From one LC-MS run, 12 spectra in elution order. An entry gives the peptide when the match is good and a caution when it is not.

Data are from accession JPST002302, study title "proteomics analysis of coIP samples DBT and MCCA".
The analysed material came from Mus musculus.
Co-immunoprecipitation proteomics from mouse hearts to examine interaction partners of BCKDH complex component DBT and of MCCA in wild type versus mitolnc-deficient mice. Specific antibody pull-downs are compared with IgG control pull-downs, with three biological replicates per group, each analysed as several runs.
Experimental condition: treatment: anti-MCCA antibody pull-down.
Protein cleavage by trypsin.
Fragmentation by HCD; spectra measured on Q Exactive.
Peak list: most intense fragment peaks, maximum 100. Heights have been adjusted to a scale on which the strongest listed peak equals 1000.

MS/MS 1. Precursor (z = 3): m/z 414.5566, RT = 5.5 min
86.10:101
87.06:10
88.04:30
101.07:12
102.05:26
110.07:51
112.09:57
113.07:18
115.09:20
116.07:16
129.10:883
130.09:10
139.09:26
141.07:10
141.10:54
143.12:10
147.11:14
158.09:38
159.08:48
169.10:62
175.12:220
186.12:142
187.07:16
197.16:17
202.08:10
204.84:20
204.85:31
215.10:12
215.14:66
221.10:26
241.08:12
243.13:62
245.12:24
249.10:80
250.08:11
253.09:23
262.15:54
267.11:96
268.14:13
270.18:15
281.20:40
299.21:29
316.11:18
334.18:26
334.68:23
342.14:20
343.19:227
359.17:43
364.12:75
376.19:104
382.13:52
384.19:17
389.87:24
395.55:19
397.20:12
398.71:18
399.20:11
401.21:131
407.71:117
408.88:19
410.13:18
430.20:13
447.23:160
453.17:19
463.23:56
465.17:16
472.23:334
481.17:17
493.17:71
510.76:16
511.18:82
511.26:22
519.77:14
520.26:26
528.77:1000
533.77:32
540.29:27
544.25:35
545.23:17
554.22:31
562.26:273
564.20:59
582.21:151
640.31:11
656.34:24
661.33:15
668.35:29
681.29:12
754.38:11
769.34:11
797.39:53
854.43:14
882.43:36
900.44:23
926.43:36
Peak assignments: nothing assigned
Match: not identified

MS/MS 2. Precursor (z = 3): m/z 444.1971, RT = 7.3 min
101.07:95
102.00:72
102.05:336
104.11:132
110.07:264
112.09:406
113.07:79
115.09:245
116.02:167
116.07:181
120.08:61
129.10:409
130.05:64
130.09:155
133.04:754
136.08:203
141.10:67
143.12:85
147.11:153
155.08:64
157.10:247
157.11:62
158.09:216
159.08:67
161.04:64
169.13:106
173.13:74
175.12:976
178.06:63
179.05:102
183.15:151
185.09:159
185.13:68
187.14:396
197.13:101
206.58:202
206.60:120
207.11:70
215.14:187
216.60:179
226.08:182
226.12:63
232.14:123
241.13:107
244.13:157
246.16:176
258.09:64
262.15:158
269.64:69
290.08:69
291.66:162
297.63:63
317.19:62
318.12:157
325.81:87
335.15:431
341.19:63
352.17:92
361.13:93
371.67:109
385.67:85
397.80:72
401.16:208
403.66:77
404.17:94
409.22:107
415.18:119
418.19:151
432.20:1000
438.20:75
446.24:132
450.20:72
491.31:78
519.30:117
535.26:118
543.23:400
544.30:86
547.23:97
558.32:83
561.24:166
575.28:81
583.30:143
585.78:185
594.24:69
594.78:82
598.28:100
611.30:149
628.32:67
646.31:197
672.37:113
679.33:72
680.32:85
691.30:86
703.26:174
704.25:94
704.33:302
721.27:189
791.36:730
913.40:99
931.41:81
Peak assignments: 175.12 is y(1) +R; 335.15 is y(2) +C(+57.02); 432.20 is y(3) +P; 216.60 is y(3)++; 543.23 is y(4) +E(-18.01); 703.26 is y(5) +C(+57.02); 913.40 is y(7) +PI; 535.26 is y(8)++ +R; 585.78 is y(9)++ +T; 418.19 is b(3) +C(+57.02)TR; 628.32 is b(5) +PI; 450.20 is b(7)++ +C(+57.02)E(-18.01); 157.11 is y(1)-H2O; 158.09 is y(1)-NH3; 318.12 is y(2)-NH3; 415.18 is y(3)-NH3; 401.16 is b(3)-NH3; 611.30 is b(5)-NH3; 385.67 is b(6)-H2O++; 133.04 is a(1); 438.20 is precursor-H2O+++; 112.09 is Imm-R-NH3
Match: C(+57.02)TRPIC(+57.02)E(-18.01)PC(+57.02)R (70%)

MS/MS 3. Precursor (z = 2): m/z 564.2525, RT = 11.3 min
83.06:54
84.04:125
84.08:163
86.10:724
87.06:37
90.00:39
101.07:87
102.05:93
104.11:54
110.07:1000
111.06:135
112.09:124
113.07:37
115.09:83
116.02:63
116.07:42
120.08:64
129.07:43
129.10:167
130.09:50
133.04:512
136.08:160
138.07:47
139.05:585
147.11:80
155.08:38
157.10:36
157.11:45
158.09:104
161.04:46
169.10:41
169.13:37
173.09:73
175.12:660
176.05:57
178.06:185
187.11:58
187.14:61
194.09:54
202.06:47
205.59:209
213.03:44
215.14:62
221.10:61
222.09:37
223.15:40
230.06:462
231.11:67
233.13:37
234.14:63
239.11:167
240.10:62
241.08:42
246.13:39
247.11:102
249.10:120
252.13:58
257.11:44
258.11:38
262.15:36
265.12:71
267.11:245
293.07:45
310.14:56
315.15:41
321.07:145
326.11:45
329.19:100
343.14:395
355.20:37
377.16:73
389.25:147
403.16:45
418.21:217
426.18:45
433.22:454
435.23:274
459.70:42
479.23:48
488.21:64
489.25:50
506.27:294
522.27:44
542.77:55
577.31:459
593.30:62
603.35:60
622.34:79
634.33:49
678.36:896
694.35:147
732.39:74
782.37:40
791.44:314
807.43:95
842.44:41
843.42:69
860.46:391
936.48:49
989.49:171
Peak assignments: nothing assigned
Match: no reliable match

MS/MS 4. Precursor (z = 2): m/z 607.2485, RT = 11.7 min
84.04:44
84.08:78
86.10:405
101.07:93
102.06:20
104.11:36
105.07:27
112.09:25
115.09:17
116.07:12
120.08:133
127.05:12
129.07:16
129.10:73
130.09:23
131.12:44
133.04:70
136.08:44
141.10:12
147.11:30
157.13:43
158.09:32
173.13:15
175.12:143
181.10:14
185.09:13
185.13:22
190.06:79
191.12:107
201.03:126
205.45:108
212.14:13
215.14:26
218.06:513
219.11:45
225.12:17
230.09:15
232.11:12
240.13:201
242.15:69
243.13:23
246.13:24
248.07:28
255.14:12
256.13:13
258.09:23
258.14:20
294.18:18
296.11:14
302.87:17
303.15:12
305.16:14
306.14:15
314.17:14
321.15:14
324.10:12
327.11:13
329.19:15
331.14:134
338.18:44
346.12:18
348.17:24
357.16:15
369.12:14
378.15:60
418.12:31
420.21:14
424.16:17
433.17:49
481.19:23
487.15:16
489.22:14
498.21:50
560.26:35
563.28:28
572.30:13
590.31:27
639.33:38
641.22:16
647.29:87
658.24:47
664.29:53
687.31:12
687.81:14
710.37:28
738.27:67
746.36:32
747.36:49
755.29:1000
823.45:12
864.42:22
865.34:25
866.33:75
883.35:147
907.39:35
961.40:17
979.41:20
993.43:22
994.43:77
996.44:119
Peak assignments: 175.12 is y(1) +R; 338.18 is y(2) +Y; 498.21 is y(3) +C(+57.02); 658.24 is y(4) +C(+57.02); 755.29 is y(5) +P; 378.15 is y(5)++; 883.35 is y(6) +Q; 996.44 is y(7) +L; 218.06 is b(2) +GC(+57.02); 331.14 is b(3) +L; 158.09 is y(1)-NH3; 321.15 is y(2)-NH3; 481.19 is y(3)-NH3; 641.22 is y(4)-NH3; 738.27 is y(5)-NH3; 866.33 is y(6)-NH3; 979.41 is y(7)-NH3; 190.06 is a(2); 303.15 is a(3); 230.09 is internal PC(+57.02)-CO; 242.15 is internal LQ; 258.09 is internal PC(+57.02); 296.11 is internal C(+57.02)Y-CO; 324.10 is internal C(+57.02)Y; 418.12 is internal PC(+57.02)C(+57.02); 84.04 is Imm-Q-NH3; 86.10 is Imm-L/I; 101.07 is Imm-Q; 112.09 is Imm-R-NH3; 133.04 is Imm-C(cam); 136.08 is Imm-Y
Match: GC(+57.02)LQPC(+57.02)C(+57.02)YR (99%)
Molecular formula: C48H76N16O15S3
Cleavages seen: 7 of 8

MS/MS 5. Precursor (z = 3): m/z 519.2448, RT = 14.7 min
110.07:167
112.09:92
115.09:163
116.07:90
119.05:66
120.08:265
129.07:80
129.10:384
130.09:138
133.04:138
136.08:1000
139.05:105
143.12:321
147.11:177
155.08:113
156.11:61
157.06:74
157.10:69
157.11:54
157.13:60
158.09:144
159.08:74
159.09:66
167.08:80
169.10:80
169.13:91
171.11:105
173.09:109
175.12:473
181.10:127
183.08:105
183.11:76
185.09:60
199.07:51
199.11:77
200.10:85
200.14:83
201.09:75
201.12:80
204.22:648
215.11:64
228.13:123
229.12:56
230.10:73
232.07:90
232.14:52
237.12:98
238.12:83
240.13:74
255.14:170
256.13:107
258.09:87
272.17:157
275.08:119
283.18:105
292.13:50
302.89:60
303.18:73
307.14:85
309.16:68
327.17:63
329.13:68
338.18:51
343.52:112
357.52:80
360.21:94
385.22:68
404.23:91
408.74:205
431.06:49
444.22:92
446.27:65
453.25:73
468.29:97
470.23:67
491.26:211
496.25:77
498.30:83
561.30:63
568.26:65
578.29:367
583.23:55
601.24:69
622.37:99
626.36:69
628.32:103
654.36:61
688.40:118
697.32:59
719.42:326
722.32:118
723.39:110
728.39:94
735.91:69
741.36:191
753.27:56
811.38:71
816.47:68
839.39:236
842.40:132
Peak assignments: 175.12 is y(1) +R; 232.14 is y(2) +G; 303.18 is y(3) +A; 404.23 is y(4) +T; 491.26 is y(5) +S; 578.29 is y(6) +S; 741.36 is y(7) +Y; 842.40 is y(8) +T; 157.06 is b(2) +(+42.01)-GG; 256.13 is b(3) +V; 327.17 is b(4) +A; 601.24 is b(7) +C(+57.02)GG; 157.11 is y(1)-H2O; 158.09 is y(1)-NH3; 215.11 is y(2)-NH3; 139.05 is b(2)-H2O; 238.12 is b(3)-H2O; 309.16 is b(4)-H2O; 583.23 is b(7)-H2O; 129.07 is a(2); 228.13 is a(3); 275.08 is internal C(+57.02)GG; 112.09 is Imm-R-NH3; 133.04 is Imm-C(cam); 136.08 is Imm-Y
Match: (+42.01)-GGVAC(+57.02)GGLTYSSTAGR (80%)

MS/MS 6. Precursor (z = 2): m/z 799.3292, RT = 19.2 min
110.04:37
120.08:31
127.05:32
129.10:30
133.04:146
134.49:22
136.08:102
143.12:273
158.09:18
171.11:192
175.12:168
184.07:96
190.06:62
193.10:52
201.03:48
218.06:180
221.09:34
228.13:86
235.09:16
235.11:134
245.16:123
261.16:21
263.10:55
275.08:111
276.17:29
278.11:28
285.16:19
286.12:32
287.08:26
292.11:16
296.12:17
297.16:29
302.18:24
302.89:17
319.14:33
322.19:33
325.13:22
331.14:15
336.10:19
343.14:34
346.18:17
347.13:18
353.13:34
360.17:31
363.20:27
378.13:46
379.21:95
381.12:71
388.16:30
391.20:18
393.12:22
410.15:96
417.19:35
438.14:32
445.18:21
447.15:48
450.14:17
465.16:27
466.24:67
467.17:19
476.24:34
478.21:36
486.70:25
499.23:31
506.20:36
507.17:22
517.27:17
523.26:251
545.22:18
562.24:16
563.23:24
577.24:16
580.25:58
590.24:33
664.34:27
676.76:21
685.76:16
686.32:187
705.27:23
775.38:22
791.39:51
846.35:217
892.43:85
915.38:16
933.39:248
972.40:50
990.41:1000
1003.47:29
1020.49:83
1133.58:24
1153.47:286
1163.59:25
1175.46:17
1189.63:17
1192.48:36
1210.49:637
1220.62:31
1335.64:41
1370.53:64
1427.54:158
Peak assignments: 175.12 is y(1) +R; 933.39 is y(8); 990.41 is y(9) +G; 1153.47 is y(10) +Y; 577.24 is y(10)++; 1210.49 is y(11) +G; 1370.53 is y(12) +C(+57.02); 685.76 is y(12)++; 1427.54 is y(13) +G; 171.11 is b(2) +GL; 228.13 is b(3) +G; 388.16 is b(4) +C(+57.02); 445.18 is b(5) +G; 158.09 is y(1)-NH3; 915.38 is y(8)-H2O; 972.40 is y(9)-H2O; 486.70 is y(9)-H2O++; 1192.48 is y(11)-H2O; 676.76 is y(12)-H2O++; 705.27 is y(13)-H2O++; 590.24 is b(6)-H2O; 143.12 is a(2); 360.17 is a(4); 417.19 is a(5); 190.06 is internal GC(+57.02)-CO; 193.10 is internal GY-CO; 218.06 is internal GC(+57.02); 221.09 is internal GY; 275.08 is internal GC(+57.02)G; 278.11 is internal GYG; 331.14 is internal LGC(+57.02); 381.12 is internal C(+57.02)GY; 438.14 is internal GC(+57.02)GY; 133.04 is Imm-C(cam); 136.08 is Imm-Y
Match: GLGC(+57.02)GYGYGC(+71.04)GYGSR (65%)

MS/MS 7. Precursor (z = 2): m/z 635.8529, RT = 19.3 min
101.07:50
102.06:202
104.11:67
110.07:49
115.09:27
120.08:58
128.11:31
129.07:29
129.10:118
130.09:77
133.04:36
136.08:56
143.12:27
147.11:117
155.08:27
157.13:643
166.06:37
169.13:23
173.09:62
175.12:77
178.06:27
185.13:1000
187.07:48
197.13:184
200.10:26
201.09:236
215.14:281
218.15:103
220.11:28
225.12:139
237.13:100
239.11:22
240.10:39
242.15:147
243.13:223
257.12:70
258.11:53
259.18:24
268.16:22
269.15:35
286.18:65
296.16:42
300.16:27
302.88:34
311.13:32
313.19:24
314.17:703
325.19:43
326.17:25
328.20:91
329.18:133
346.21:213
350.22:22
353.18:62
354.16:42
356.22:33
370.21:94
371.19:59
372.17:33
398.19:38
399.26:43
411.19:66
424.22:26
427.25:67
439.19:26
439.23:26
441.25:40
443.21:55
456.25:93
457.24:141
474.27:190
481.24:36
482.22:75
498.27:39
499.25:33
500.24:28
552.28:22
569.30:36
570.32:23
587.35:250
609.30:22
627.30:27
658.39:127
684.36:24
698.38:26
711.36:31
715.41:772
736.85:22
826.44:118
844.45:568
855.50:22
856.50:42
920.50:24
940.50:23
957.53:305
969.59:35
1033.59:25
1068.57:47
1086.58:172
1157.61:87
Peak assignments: nothing assigned
Match: no reliable match

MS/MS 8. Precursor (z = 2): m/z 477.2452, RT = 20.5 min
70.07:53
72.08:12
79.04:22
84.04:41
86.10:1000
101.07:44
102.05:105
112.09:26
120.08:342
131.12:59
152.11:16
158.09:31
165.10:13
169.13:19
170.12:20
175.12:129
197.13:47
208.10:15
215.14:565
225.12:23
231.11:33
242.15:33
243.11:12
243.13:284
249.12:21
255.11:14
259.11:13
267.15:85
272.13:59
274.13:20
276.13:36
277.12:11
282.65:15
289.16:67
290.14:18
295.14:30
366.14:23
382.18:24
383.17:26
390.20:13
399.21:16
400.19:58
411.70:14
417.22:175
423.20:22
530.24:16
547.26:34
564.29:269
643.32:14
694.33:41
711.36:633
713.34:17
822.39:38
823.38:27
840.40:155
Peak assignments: 175.12 is y(1) +R; 289.16 is y(2) +N; 417.22 is y(3) +Q; 564.29 is y(4) +F; 282.65 is y(4)++; 711.36 is y(5) +F; 840.40 is y(6) +Q(+0.98); 243.13 is b(2) +LQ(+0.98); 390.20 is b(3) +F; 158.09 is y(1)-NH3; 272.13 is y(2)-NH3; 399.21 is y(3)-H2O; 400.19 is y(3)-NH3; 547.26 is y(4)-NH3; 274.13 is y(4)-NH3++; 694.33 is y(5)-NH3; 823.38 is y(6)-NH3; 225.12 is b(2)-H2O; 215.14 is a(2); 243.11 is internal QN; 249.12 is internal Q(+0.98)F-CO; 267.15 is internal FF-CO; 276.13 is internal FQ; 277.12 is internal Q(+0.98)F; 295.14 is internal FF; 423.20 is internal FFQ; 84.04 is Imm-Q-NH3; 86.10 is Imm-L/I; 101.07 is Imm-Q; 112.09 is Imm-R-NH3; 120.08 is Imm-F
Match: LQ(+0.98)FFQNR (99%)
Molecular formula: C44H64N12O12
Cleavages seen: 6 of 6

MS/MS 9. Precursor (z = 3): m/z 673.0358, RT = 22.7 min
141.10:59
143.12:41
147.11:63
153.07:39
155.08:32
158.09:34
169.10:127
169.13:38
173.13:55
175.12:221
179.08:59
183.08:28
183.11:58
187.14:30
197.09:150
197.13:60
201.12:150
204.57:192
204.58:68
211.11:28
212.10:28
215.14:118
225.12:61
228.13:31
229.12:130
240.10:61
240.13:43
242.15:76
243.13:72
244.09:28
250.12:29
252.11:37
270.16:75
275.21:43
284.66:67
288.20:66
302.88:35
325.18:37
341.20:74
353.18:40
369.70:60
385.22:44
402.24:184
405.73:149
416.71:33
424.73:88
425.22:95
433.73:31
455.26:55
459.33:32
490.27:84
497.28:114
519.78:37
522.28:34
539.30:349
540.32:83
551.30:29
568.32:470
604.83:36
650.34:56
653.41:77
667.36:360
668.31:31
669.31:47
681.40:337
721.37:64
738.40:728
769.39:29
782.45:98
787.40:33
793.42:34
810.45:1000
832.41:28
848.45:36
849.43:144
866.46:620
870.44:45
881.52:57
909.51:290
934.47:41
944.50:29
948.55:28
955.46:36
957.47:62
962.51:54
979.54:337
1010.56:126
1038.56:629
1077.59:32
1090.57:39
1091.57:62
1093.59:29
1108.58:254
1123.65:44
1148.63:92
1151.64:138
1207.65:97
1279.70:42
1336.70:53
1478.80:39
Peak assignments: 175.12 is y(1) +R; 288.20 is y(2) +L; 402.24 is y(3) +N; 539.30 is y(4) +H; 270.16 is y(4)++; 667.36 is y(5) +Q; 738.40 is y(6) +A; 369.70 is y(6)++; 866.46 is y(7) +Q; 433.73 is y(7)++; 979.54 is y(8) +L; 490.27 is y(8)++; 1108.58 is y(9) +E; 1207.65 is y(10) +V; 1336.70 is y(11) +E; 497.28 is b(4); 568.32 is b(5) +A; 284.66 is b(5)++; 681.40 is b(6) +L; 341.20 is b(6)++; 810.45 is b(7) +E; 405.73 is b(7)++; 909.51 is b(8) +V; 455.26 is b(8)++; 1038.56 is b(9) +E; 519.78 is b(9)++; 1151.64 is b(10) +L; 1279.70 is b(11) +Q; 1478.80 is b(13) +AQ; 158.09 is y(1)-NH3; 385.22 is y(3)-NH3; 522.28 is y(4)-NH3; 650.34 is y(5)-NH3; 721.37 is y(6)-NH3; 849.43 is y(7)-NH3; 425.22 is y(7)-NH3++; 962.51 is y(8)-NH3; 1090.57 is y(9)-H2O; 1091.57 is y(9)-NH3; 551.30 is b(5)-NH3; 793.42 is b(7)-NH3; 653.41 is a(6); 782.45 is a(7); 881.52 is a(8); 1010.56 is a(9); 1123.65 is a(10); 173.13 is internal TV-CO; 183.11 is internal TV-H2O; 201.12 is internal TV; 211.11 is internal EV-H2O; 215.14 is internal LE-CO; 225.12 is internal LE-H2O; 228.13 is internal NL; 229.12 is internal EV; 242.15 is internal LQ; 243.13 is internal LE; 252.11 is internal HN
Match: (+26.02)-RTVNALEVELQAQHNLR (55%)

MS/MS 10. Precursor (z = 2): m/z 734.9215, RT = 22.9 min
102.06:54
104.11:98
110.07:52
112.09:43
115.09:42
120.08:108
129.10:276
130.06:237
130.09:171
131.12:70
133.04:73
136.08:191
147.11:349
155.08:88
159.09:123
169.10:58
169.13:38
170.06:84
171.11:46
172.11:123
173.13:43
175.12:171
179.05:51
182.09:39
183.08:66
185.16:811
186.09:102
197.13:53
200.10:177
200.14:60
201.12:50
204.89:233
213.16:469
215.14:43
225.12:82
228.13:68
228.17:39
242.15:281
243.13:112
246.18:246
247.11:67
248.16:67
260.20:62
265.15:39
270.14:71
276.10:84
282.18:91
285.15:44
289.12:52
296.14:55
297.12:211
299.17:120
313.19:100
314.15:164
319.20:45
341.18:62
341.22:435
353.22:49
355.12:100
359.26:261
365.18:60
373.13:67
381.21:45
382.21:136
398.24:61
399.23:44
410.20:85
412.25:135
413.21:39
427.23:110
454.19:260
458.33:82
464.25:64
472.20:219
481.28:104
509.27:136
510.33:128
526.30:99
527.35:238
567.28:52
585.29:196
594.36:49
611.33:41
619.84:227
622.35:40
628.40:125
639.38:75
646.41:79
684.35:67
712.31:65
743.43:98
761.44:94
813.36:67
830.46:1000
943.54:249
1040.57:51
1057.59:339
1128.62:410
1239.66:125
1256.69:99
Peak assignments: nothing assigned
Match: no reliable match

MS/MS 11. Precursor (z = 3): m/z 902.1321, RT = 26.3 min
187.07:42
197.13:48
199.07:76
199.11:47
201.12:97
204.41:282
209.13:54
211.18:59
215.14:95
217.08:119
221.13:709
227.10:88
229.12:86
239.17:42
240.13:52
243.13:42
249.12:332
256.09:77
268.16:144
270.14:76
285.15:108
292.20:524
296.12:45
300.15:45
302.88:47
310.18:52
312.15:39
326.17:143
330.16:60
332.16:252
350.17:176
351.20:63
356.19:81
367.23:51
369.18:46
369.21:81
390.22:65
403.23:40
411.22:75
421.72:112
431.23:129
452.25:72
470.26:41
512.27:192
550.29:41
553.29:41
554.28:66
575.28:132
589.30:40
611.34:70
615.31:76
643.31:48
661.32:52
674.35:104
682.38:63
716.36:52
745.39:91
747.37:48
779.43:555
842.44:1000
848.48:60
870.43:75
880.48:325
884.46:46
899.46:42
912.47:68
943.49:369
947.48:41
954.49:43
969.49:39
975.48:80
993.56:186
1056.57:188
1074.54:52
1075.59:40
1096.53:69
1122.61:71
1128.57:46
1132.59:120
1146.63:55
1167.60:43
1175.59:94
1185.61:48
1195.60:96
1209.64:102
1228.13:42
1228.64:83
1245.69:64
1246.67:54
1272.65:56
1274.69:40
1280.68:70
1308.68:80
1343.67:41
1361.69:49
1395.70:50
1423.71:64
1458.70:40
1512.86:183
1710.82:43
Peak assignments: 1343.67 is y(11); 215.14 is b(2) +LT; 1075.59 is b(9); 1132.59 is b(10) +G; 1423.71 is y(12)-NH3; 197.13 is b(2)-H2O; 326.17 is b(3)-H2O
Match: LTEKQAQYLGMPINGPFKPDHYR with an M+1 precursor (45%)

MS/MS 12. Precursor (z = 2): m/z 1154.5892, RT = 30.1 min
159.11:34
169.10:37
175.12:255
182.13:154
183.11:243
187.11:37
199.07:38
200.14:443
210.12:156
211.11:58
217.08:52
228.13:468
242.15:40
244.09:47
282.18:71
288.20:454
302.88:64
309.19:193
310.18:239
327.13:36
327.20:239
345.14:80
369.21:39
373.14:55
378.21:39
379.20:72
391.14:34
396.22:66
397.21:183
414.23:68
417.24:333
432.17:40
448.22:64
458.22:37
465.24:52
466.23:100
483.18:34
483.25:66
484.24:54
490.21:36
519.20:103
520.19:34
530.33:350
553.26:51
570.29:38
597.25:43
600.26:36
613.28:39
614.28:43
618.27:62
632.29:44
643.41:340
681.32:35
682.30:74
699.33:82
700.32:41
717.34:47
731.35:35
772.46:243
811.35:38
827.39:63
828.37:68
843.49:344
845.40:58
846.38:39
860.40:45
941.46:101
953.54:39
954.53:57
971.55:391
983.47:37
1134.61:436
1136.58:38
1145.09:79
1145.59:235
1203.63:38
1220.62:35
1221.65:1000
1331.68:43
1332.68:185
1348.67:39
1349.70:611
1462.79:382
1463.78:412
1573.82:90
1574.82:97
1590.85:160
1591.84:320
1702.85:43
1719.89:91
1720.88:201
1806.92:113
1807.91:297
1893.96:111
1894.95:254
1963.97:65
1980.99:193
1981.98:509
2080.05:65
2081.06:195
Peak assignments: 175.12 is y(1) +R; 288.20 is y(2) +L; 417.24 is y(3) +E; 530.33 is y(4) +I; 643.41 is y(5) +I; 772.46 is y(6) +E; 843.49 is y(7) +A; 971.55 is y(8) +Q; 1134.61 is y(9) +Y; 1221.65 is y(10) +S; 1349.70 is y(11) +Q; 1462.79 is y(12) +L; 1590.85 is y(13) +Q; 1719.89 is y(14) +E; 1806.92 is y(15) +S; 1893.96 is y(16) +S; 1980.99 is y(17) +S; 2080.05 is y(18) +V; 228.13 is b(2) +QV; 327.20 is b(3) +V; 414.23 is b(4) +S; 717.34 is b(7) +SSE; 845.40 is b(8) +Q; 953.54 is y(8)-H2O; 954.53 is y(8)-NH3; 1203.63 is y(10)-H2O; 1332.68 is y(11)-NH3; 1573.82 is y(13)-NH3; 1702.85 is y(14)-NH3; 1963.97 is y(17)-NH3; 210.12 is b(2)-H2O; 211.11 is b(2)-NH3; 309.19 is b(3)-H2O; 310.18 is b(3)-NH3; 396.22 is b(4)-H2O; 397.21 is b(4)-NH3; 483.25 is b(5)-H2O; 484.24 is b(5)-NH3; 570.29 is b(6)-H2O; 699.33 is b(7)-H2O; 700.32 is b(7)-NH3; 827.39 is b(8)-H2O; 828.37 is b(8)-NH3; 941.46 is b(9)-NH3; 200.14 is a(2); 1145.09 is precursor-H2O++; 1145.59 is precursor-NH3++; 159.11 is internal VS-CO; 169.10 is internal VS-H2O; 187.11 is internal VS; 199.07 is internal SE-H2O; 217.08 is internal SE; 242.15 is internal QL; 327.13 is internal SEQ-H2O; 345.14 is internal SEQ; 391.14 is internal SSSE; 432.17 is internal SSEQ; 458.22 is internal SEQL; 1463.78 is y(12) iso1; 1574.82 is y(13)-NH3 iso1; 1591.84 is y(13) iso1; 1807.91 is y(15) iso1; 1894.95 is y(16) iso1; 1981.98 is y(17) iso1; 2081.06 is y(18) iso1
Match: QVVSSSEQLQSYQAEIIELR with an M+1 precursor (85%)
Molecular formula: C99H163N27O36
Cleavages seen: 18 of 19